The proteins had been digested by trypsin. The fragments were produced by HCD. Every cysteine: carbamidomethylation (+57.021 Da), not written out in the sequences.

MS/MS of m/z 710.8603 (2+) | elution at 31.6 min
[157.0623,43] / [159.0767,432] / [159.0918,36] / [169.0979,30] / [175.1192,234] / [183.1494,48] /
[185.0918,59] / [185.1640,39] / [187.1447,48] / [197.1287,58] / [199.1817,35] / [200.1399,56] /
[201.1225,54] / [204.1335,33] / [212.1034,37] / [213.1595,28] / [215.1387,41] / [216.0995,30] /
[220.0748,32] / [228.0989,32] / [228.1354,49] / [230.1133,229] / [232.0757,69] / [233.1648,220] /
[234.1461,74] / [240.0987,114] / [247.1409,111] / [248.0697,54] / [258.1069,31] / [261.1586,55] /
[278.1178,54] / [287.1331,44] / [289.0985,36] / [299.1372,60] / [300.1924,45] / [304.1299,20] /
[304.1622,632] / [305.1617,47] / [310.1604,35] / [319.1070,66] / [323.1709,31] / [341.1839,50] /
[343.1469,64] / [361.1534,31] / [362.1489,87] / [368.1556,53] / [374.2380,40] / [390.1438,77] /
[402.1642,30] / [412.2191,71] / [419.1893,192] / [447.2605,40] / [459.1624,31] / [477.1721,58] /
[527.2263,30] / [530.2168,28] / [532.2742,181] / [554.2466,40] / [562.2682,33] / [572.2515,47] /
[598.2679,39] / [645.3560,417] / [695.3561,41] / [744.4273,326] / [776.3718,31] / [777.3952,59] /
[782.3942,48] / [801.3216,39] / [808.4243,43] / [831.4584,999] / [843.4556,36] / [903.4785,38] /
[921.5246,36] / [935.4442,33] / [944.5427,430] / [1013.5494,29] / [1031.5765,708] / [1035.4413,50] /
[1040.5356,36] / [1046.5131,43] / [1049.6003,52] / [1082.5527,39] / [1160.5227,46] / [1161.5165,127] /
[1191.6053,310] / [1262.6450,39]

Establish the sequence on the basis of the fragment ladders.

The precursor's neutral mass is 1419.706 Da, given m/z 710.8603 and charge 2+.

With water plus a proton (19.018) as the starting point, the y ladder from the C-terminus reads:
y1 175.1192: +156.1014 = R
y2 304.1622: +129.0430 = E
y3 419.1893: +115.0271 = D
y4 532.2742: +113.0849 = L/I
y5 645.3560: +113.0818 = L/I
y6 744.4273: +99.0713 = V
y7 831.4584: +87.0311 = S
y8 944.5427: +113.0843 = L/I
y9 1031.5765: +87.0338 = S
y10 1191.6053: +160.0288 = C(+57.02)
y11 1262.6450: +71.0397 = A
From the last y ion up to MH+: 158.07 = a gap consistent with A + S, or G + T

b series, read from the N-terminus, starting from a proton (1.007):
b2 159.0767: +158.0694 = a gap consistent with A + S, or G + T
b3 230.1133: +71.0366 = A
b4 390.1438: +160.0305 = C(+57.02)
b5 477.1721: +87.0283 = S

So far the sequence reads [gap 158.0694]ACSLSVLLDER, with masses in place of the unread parts. L = Leu or Ile.

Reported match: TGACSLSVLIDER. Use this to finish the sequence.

Gap 158.0694 -> TG (158.069)
The whole peptide comes to 1419.703 Da, against 1419.706 measured.

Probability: 99%
Fragment matches:
ion	m/z
b2	159.08
y1	175.12
int VL-CO	185.16
int SL	201.12
b3-H2O	212.10
int VL	213.16
int CS-CO	220.07
b3	230.11
int AC	232.08
int CS	248.07
y2-NH3	287.13
int GAC	289.10
int LSV	300.19
y2	304.16
int ACS	319.11
int CSL-H2O	343.15
int CSL	361.15
a4	362.15
b4	390.14
y3-NH3	402.16
y3	419.19
b5-H2O	459.16
b5	477.17
y4	532.27
b6-H2O	572.25
y5	645.36
y6	744.43
y7	831.46
y8	944.54
y9	1031.58
y10	1191.61
y11	1262.65